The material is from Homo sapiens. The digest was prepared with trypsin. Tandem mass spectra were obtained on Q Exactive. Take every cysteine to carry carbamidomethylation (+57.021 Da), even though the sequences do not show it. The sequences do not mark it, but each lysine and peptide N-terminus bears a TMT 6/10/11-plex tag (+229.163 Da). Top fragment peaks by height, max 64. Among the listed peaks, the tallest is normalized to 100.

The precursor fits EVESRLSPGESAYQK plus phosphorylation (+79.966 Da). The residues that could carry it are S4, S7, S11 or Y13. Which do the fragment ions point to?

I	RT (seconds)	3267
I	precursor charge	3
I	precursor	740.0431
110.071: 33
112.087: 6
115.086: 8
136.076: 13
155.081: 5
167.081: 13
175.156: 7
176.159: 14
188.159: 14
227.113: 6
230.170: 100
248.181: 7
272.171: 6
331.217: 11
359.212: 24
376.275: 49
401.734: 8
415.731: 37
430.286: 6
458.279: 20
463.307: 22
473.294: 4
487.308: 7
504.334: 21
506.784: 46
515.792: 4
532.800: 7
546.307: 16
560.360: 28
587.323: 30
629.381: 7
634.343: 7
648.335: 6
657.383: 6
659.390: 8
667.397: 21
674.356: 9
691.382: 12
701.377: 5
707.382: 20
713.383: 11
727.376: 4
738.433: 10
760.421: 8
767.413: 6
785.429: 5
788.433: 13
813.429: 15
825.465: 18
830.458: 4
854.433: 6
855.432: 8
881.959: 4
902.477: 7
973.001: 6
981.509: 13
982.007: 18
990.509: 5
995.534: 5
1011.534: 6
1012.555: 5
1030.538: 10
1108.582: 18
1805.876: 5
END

The site is S7: EVESRLS(ph)PGESAYQK. The ion evidence from b5²⁺ at 415.731, b4 at 674.356 and b5 at 830.458 matches a modified S7 and not a modification on S4. S7 accounts for y5 at 825.465, y7 at 1011.534 and y8 at 1108.582, which S11 cannot do. With the modification on S7 there is a fit to y3 at 667.397, y5 at 825.465 and y8 at 1108.582; with it on Y13 there is not.

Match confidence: 99%
Annotated peaks: imm R-NH3 112.087, imm Y 136.076, PG internal 155.081, whole tag 230.170, a1 331.217, b1 359.212, y1 376.275, b5²⁺ 415.731, a2 430.286, b2 458.279, y2-NH3 487.308, y2 504.334, b7-H3PO4²⁺ 506.784, b3 587.323, y3 667.397, b4 674.356, prec-H3PO4³⁺ 707.382, b12-H3PO4²⁺ 727.376, y4 738.433, y12-H3PO4²⁺ 767.413, b5-NH3 813.429, y5 825.465, b5 830.458, y7 1011.534, b7-H3PO4 1012.555, y8 1108.582